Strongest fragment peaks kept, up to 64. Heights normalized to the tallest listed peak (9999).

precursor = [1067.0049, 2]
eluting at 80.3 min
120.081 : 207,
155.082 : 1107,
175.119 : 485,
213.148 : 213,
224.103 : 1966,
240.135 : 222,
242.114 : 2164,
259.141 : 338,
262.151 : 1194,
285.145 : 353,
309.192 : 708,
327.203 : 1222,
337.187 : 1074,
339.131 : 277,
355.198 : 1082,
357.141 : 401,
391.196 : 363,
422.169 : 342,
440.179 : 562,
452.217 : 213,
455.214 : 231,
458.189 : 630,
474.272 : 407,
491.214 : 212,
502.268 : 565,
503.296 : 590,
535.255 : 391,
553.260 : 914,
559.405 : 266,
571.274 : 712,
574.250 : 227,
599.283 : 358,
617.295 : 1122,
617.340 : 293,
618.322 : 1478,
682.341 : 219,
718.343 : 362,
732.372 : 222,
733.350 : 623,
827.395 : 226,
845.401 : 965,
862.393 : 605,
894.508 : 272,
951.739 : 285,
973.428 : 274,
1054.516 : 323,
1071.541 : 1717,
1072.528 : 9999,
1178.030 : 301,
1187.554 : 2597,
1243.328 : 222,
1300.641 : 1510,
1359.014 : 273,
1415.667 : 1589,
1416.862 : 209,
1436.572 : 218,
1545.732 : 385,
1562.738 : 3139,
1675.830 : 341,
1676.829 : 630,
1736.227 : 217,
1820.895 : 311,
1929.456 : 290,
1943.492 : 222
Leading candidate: TDPGSIFDLDPLEDN(+0.98)IQSR, probability 0.70 or TDPGSIFDLDPLEDNIQ(+0.98)SR, probability 0.30
From protein: Nebulette (NEBL, O76041)
Matched peaks (best match): 120.081 (imm F) | 155.082 (internal PG) | 175.119 (y1) | 224.103 (internal PGS-H2O) | 242.114 (internal PGS) | 262.151 (y2) | 355.198 (internal PGSI) | 357.141 (internal DPGS) | 440.179 (b5-H2O) | 455.214 (internal DPLE) | 458.189 (b5) | 491.214 (internal FDLD) | 502.268 (internal PGSIF) | 503.296 (y4) | 553.260 (b6-H2O) | 571.274 (b6) | 617.295 (internal PGSIFD) | 618.322 (y5) | 718.343 (b7) | 733.350 (y6) | 862.393 (y7) | 1054.516 (y9-H2O) | 1072.528 (y9) | 1187.554 (y10) | 1300.641 (y11) | 1415.667 (y12) | 1562.738 (y13) | 1675.830 (y14) | 1676.829 (y14 isotope)

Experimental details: Sample origin: Homo sapiens. The sample: clinical group: histologically normal; time: adult; material: heart; extract: basic reversed-phase peptide fractionation; method: basic reversed-phase fractionation, LTQ Orbitrap Elite; fraction: 03. Digested with trypsin. The method of fragmentation was HCD.